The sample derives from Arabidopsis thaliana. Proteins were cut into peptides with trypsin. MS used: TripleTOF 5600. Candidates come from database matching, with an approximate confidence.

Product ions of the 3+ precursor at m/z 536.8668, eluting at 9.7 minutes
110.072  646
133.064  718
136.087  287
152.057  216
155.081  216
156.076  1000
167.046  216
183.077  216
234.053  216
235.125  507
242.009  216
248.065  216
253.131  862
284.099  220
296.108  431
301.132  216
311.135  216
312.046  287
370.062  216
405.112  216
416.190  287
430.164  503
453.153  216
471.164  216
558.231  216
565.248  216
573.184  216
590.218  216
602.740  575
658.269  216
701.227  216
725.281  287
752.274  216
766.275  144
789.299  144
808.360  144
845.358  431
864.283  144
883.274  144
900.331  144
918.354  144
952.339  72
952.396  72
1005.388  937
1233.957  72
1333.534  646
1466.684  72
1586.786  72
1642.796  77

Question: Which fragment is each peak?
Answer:
* 156.076 = y1 +H
* 253.131 = y2 +P
* 416.190 = y3 +Y
* 845.358 = y6 +YEH
* 1005.388 = y7 +C[Carbamidomethyl]
* 602.740 = y9++ +AQ
* 1333.534 = y10 +E
* 405.112 = b3 +DC[Carbamidomethyl]E
* 558.231 = y8-H2O++
* 658.269 = y10-H2O++
* 248.065 = a2
* 301.132 = internal-HY
* 110.072 = H immonium

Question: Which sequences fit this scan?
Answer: DC[Carbamidomethyl]EAQC[Carbamidomethyl]YEHYPH (very high, 99%)